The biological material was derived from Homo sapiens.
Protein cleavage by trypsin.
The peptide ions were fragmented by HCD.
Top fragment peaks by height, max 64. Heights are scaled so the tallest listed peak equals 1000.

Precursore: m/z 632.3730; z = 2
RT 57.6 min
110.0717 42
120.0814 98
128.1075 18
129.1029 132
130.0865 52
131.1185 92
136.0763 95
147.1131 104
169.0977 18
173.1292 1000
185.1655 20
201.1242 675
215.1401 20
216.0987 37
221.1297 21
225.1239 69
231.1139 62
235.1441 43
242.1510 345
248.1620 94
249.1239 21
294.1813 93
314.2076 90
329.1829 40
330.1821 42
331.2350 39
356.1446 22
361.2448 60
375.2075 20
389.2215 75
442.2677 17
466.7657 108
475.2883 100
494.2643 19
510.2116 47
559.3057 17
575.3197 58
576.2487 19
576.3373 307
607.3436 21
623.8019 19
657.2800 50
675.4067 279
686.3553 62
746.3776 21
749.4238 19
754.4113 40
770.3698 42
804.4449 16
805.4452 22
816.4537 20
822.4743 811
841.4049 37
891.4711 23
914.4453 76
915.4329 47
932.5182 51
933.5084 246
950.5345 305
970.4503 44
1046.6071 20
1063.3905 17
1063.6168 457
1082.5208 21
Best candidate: TVLQFVTNLTK (confidence 99%)
PTMs: none; Theoretical neutral mass: 1262.7234 Da; Precursor mass error: +6.3 ppm; From protein: Vitrin (VIT, Q6UXI7); Location: 513-523; Residues the ladder does not order: T1-V2
Matched peaks: 120.0814: immonium F; 129.1029: y(1)-H2O; 130.0865: y(1)-NH3; 147.1131: y(1); 173.1292: a(2); 201.1242: b(2); 215.1401: internal-LT; 216.0987: internal-TN; 242.1510: internal-LQ; 248.1620: y(2); 314.2076: b(3); 329.1829: internal-TNL; 361.2448: y(3); 389.2215: internal-LQF; 442.2677: b(4); 466.7657: y(8)-H2O++; 475.2883: y(4); 559.3057: y(5)-NH3; 576.3373: y(5); 675.4067: y(6); 805.4452: y(7)-NH3; 822.4743: y(7); 932.5182: y(8)-H2O; 933.5084: y(8)-NH3; 950.5345: y(8); 1063.6168: y(9)